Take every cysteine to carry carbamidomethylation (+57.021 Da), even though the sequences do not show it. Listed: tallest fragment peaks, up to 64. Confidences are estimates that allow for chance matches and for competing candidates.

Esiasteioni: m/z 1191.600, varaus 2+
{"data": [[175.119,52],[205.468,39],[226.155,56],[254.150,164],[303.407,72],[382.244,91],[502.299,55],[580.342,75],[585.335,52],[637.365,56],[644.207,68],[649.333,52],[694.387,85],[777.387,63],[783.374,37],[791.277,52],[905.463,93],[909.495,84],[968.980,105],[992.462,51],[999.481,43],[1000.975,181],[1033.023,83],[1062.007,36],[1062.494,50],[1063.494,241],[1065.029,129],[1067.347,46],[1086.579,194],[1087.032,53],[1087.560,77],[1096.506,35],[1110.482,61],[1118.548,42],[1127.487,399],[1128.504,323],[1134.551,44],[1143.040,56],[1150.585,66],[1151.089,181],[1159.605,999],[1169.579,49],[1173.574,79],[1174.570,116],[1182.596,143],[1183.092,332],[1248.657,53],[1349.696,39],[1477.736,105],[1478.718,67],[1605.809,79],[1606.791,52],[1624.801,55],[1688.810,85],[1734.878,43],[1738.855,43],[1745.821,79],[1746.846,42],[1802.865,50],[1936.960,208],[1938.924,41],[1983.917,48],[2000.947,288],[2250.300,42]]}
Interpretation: GPVKPTGGPGGGGTQTQQQM(+15.99)NQLK
Confidence in the match: 99%
Modified residues: oxidation on M20; Formula: C98H164N32O35S; Matched intensity: 45%; Backbone bonds with an ion: 13 of 23; Protein match: Probable ATP-dependent RNA helicase DDX6 (DDX6, P26196); Protein positions: 23-46; Protein's organism: Homo sapiens; Observed mass: 2381.185 Da
Labelled peaks:
| m/z | ion |
|---|---|
| 226.155 | a3 |
| 254.150 | b3 |
| 382.244 | b4 |
| 502.299 | y4 |
| 580.342 | b6 |
| 585.335 | y5-CH4SO |
| 637.365 | b7 |
| 649.333 | y5 |
| 694.387 | b8 |
| 777.387 | y6 |
| 905.463 | y7 |
| 968.980 | y20-CH4SO 2+ |
| 992.462 | y20-NH3 2+ |
| 1000.975 | y20 2+ |
| 1033.023 | y21-CH4SO 2+ |
| 1062.007 | b22 2+ |
| 1065.029 | y21 2+ |
| 1118.548 | b23 2+ |
| 1134.551 | y9 |
| 1182.596 | precursor-H2O 2+ |
| 1183.092 | precursor-NH3 2+ |
| 1248.657 | b15 |
| 1349.696 | b16 |
| 1477.736 | b17 |
| 1605.809 | b18 |
| 1624.801 | y16-CH4SO |
| 1688.810 | y16 |
| 1738.855 | y18-CH4SO |
| 1745.821 | y17 |
| 1802.865 | y18 |
| 1936.960 | y20-CH4SO |
| 1983.917 | y20-NH3 |
| 2000.947 | y20 |

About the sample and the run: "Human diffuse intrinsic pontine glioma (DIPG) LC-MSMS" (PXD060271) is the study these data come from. The material is from Homo sapiens. Digest: trypsin. MS/MS on Q Exactive HF, fragmentation by HCD.